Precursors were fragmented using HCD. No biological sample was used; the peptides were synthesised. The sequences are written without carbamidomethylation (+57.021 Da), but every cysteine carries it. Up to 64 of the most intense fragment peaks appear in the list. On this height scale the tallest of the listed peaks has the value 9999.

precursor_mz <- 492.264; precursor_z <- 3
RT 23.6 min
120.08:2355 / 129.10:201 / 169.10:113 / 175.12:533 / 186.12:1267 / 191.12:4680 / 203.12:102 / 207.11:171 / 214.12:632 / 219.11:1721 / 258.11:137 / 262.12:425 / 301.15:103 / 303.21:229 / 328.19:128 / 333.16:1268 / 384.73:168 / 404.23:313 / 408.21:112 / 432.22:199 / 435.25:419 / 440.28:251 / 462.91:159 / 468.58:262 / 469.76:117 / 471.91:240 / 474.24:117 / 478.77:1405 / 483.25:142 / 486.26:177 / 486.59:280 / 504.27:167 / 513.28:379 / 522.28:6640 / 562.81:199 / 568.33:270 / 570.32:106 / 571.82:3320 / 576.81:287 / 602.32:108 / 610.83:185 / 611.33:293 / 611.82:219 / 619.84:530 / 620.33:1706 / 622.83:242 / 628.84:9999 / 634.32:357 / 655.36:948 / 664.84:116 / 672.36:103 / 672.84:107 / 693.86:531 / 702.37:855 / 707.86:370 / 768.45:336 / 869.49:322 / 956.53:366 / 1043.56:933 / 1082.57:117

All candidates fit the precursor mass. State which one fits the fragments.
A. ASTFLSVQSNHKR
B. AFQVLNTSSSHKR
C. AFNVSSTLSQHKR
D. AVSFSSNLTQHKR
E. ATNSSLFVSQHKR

Select C (AFNVSSTLSQHKR).

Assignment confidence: secure
Peak assignments: 120.08 immonium F; 175.12 y1; 186.12 int NV-CO; 191.12 a2; 214.12 int NV; 219.11 b2; 262.12 int FN; 301.15 int NVS; 303.21 y2; 328.19 y5^2; 333.16 b3; 384.73 y6^2; 404.23 a4; 432.22 b4; 435.25 y7^2; 440.28 y3; 468.58 y12^3; 469.76 y8-H2O^2; 478.77 y8^2; 486.26 prec-H2O^3; 486.59 prec-NH3^3; 513.28 y9-H2O^2; 522.28 y9^2; 562.81 y10-H2O^2; 568.33 y4; 571.82 y10^2; 619.84 y11-H2O^2; 620.33 y11-NH3^2; 628.84 y11^2; 655.36 y5; 693.86 y12-NH3^2; 702.37 y12^2; 768.45 y6; 869.49 y7; 956.53 y8; 1043.56 y9